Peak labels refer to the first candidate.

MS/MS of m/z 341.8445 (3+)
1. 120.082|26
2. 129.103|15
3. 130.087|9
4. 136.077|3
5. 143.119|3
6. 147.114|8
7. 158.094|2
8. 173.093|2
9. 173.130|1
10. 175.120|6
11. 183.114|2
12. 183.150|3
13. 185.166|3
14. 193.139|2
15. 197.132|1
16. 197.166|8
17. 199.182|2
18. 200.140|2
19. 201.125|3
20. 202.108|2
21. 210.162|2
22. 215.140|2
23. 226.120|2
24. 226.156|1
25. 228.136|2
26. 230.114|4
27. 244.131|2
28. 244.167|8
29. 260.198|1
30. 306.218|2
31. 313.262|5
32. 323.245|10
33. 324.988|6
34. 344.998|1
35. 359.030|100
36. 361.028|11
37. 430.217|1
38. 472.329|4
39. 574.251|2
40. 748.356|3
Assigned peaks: 147.114: y1 +K | 260.198: y2 +I | 748.356: y6 | 129.103: y1-H2O | 130.087: y1-NH3 | 244.131: y4-NH3^2+ | 430.217: y7-NH3^2+ | 120.082: Imm-F
Putative peptide: FKDEN[-17.0265]FIK (less likely)
Measured neutral mass: 1022.512 Da

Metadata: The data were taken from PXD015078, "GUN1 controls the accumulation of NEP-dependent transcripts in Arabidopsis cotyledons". The specimen is from Arabidopsis thaliana. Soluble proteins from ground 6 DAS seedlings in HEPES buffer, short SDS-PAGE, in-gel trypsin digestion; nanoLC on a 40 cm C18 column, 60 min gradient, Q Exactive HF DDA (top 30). Proteolysis was carried out with trypsin.